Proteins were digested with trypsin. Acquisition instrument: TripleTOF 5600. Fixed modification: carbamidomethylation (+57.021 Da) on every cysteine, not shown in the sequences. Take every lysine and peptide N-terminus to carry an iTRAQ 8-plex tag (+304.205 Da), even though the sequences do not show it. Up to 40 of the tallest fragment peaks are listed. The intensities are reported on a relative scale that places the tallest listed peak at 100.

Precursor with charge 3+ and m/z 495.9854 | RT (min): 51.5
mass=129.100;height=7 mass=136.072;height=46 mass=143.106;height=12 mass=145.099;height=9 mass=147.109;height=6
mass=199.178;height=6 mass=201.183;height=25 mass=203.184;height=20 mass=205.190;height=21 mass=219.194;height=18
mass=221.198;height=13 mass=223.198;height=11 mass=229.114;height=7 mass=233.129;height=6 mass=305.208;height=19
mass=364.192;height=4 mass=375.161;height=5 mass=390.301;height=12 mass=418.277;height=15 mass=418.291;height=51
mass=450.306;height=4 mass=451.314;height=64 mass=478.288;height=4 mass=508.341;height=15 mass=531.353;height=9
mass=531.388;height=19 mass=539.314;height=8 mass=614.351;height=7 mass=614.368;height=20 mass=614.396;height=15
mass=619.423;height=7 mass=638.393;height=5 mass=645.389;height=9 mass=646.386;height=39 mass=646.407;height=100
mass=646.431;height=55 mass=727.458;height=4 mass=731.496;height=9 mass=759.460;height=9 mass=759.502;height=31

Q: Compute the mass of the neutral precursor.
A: 1484.934 Da, which is the difference m/z − 1.00728 multiplied by 3.

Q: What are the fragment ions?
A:
451.314: y1
614.368: y2
727.458: y3
478.288: y5 2+
418.291: b1
531.388: b2
646.407: b3
759.502: b4
390.301: a1
731.496: a4
136.072: imm. Y
305.208: whole tag

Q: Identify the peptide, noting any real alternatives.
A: {"LLDLLYK": "90%"}

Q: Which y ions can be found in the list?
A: y1, y2, y3 and y5.

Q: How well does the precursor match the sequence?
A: Calc. m/z 495.9882, error -5.6 ppm.

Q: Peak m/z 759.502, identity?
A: m/z 759.502 corresponds to b4, i.e. the first 4 residues (LLDL), charge 1+.